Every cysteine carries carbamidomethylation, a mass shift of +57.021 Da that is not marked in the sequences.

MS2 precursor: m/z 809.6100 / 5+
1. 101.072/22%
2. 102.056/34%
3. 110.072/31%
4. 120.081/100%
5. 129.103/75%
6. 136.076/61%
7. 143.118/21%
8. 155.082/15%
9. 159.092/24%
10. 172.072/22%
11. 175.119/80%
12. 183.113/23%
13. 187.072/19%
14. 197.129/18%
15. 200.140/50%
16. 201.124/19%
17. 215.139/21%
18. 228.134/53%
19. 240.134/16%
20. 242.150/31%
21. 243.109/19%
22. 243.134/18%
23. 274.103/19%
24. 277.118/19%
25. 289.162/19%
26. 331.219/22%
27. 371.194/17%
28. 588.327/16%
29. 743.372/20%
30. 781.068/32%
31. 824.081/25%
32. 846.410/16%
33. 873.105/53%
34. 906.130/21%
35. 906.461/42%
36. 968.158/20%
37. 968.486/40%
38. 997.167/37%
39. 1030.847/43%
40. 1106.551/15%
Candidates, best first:
  AGIEAGNINITSGEVFEIEEHISERQAEVLAEFERR picked at isotope +1 90%
Mods: none; Backbone bonds with an ion: 13 of 35; Organism: Homo sapiens; Precursor neutral mass: 4043.014 Da (M+1 peak); Stretches of unproven order: A1-I3, A5-I8, N9-I10, G13-E14, E19-E34
Annotation: 175.119 [y1]; 331.219 [y2]; 743.372 [y18 3+]; 781.068 [y19 3+]; 824.081 [y20 3+]; 873.105 [y21 3+]; 906.130 [y22 3+]; 968.158 [y24 3+]; 997.167 [y25 3+]; 1030.847 [y26 3+]; 1106.551 [y28 3+]; 242.150 [b3]; 371.194 [b4]; 101.072 [a2]; 172.072 [int. GN]; 183.113 [int. IS-H2O]; 187.072 [int. GE]; 197.129 [int. IT-H2O]; 200.140 [int. NI-CO]; 201.124 [int. IS]; 215.139 [int. IT]; 228.134 [int. NI]; 243.109 [int. AGN]; 243.134 [int. IE]; 274.103 [int. SGE]; 277.118 [int. FE]; 102.056 [Imm-E]; 110.072 [Imm-H]; 120.081 [Imm-F]; 906.461 [y22 3+ 13C]; 968.486 [y24 3+ 13C]

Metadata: The sample was obtained from Homo sapiens. Experimental condition: material: peripheral blood mononuclear cells; treatment: inflammatory stimulation; extract: nuclear proteins; method: Q Exactive LC-MS/MS. Protease used: trypsin. Fragmented using HCD.